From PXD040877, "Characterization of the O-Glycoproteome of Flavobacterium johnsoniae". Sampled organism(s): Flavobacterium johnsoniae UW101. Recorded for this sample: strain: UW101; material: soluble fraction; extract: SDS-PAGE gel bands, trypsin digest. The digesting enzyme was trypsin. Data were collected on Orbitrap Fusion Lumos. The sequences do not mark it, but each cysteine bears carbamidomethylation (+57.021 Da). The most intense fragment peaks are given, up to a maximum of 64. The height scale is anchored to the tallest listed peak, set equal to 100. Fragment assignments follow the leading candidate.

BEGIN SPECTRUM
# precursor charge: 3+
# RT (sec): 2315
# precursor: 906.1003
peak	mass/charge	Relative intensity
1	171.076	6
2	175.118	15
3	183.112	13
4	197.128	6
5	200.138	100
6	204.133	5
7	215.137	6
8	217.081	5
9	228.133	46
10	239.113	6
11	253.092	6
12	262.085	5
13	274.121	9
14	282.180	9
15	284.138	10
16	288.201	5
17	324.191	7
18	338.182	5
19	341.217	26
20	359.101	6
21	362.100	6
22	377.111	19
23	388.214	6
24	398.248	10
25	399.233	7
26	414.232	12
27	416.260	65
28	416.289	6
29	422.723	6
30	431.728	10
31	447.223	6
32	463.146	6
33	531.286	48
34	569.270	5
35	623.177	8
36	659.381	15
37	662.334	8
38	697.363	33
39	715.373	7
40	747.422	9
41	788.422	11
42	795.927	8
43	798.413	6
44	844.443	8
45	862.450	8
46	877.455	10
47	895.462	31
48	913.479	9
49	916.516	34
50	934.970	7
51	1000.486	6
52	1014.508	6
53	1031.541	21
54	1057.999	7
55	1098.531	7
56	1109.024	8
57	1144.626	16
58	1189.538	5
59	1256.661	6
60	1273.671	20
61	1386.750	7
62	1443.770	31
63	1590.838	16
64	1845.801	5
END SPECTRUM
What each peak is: 175.118 y1 +R, 288.201 y2 +I, 416.260 y3 +Q, 531.286 y4 +N[+0.9840], 659.381 y5 +K, 788.422 y6 +E, 916.516 y7 +K, 1031.541 y8 +D, 1144.626 y9 +I, 1273.671 y10 +E, 1386.750 y11 +I, 1443.770 y12 +G, 1590.838 y13 +F, 795.927 y13^2+, 877.455 y14^2+ +Y, 934.970 y15^2+ +D, 1000.486 y16^2+ +M, 1057.999 y17^2+ +D, 228.133 b2 +NL, 341.217 b3 +I, 398.248 y3-H2O, 399.233 y3-NH3, 1014.508 y8-NH3, 324.191 b3-NH3, 200.138 a2, 217.081 int TD, 262.085 int CT, 274.121 int IC, 359.101 int CTD-H2O, 362.100 int DMD, 377.111 int CTD, 447.223 int FGIE, 463.146 int TDMD
Candidates: {"NLICTDMDYFGIEIDKEKN[+0.9840]QIR": "98%"}
Precursor error: -3.4 ppm; Matched intensity: 69%; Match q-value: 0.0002; Species: Flavobacterium johnsoniae; Measured neutral mass: 2715.279 Da; Stretches of unproven order: N1-L2, C4-T5